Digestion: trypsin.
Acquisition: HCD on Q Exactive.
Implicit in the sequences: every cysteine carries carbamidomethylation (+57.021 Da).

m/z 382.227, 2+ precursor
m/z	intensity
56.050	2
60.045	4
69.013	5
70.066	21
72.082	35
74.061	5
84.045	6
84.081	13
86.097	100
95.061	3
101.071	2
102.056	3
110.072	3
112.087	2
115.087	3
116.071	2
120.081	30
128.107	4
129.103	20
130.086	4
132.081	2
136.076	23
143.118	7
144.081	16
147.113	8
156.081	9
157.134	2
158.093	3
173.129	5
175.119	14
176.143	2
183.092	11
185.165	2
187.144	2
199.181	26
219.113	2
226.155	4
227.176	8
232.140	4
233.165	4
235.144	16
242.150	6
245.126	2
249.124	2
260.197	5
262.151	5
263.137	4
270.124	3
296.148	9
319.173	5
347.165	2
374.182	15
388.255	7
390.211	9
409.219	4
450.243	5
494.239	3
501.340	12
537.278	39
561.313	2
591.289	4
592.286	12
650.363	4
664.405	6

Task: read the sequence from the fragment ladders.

The neutral mass of the precursor (m/z 382.227, 2+) is 762.439 Da.

In the y series, reading runs from the C-terminus and begins at water plus a proton (19.018):
y1 175.119: +156.101 = R
y2 262.151: +87.032 = S
y3 319.173: +57.022 = G
y4 390.211: +71.038 = A
y5 537.278: +147.067 = F
y6 650.363: +113.085 = L/I
What remains between the final y ion and the whole peptide (MH+)? 113.08 = L/I

The peptide assignment is LLFAGSR, for which the calculated mass is 762.439 Da. Caveat: nothing in these steps tells L from I.

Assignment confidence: 99%
Fragment ions: 175.119 is y1 | 262.151 is y2 | 319.173 is y3 | 390.211 is y4 | 537.278 is y5 | 650.363 is y6 | 227.176 is b2 | 158.093 is y1-NH3 | 245.126 is y2-NH3 | 199.181 is a2 | 219.113 is internal FA | 60.045 is imm(S) | 86.097 is imm(L/I) | 112.087 is imm(R-NH3) | 120.081 is imm(F)